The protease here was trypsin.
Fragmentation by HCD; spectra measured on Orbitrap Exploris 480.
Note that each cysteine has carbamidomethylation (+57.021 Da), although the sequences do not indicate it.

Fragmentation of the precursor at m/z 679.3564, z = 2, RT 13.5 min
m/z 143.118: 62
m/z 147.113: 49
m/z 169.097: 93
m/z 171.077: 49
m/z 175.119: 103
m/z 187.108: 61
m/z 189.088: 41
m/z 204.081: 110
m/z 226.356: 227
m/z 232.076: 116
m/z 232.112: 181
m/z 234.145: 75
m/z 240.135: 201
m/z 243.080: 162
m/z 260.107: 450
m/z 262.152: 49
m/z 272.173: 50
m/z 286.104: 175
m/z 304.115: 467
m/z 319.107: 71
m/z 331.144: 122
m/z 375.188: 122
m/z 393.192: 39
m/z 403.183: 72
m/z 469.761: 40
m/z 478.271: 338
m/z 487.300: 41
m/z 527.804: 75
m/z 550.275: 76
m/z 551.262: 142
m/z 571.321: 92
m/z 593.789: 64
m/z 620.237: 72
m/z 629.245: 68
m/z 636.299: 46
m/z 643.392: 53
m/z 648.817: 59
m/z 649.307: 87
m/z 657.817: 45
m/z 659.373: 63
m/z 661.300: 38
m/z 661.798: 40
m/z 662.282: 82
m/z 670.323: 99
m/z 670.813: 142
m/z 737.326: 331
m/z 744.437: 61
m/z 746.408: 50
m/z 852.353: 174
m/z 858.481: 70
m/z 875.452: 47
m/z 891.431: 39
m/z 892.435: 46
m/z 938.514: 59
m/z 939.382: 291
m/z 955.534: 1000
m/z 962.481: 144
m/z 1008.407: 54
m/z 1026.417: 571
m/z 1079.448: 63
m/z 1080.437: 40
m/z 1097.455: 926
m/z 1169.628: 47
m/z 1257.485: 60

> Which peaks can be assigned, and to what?
175.119 → y(1)
272.173 → y(2)
487.300 → y(4)
643.392 → y(6)
744.437 → y(7)
858.481 → y(8)
955.534 → y(9)
478.271 → y(9)++
527.804 → y(10)++
1169.628 → y(11)
189.088 → b(2)
304.115 → b(3)
403.183 → b(4)
938.514 → y(9)-NH3
469.761 → y(9)-NH3++
171.077 → b(2)-H2O
286.104 → b(3)-H2O
375.188 → a(4)

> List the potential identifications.
- STDVPNTGVSKPR | very high

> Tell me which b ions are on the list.
b2, b3 and b4.

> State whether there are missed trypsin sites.
Zero.

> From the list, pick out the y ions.
y1, y2, y4, y6, y7, y8, y9, y10 and y11.

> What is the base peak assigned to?
m/z 955.534, ion y(9), the last 9 residues (PNTGVSKPR), charge 1+.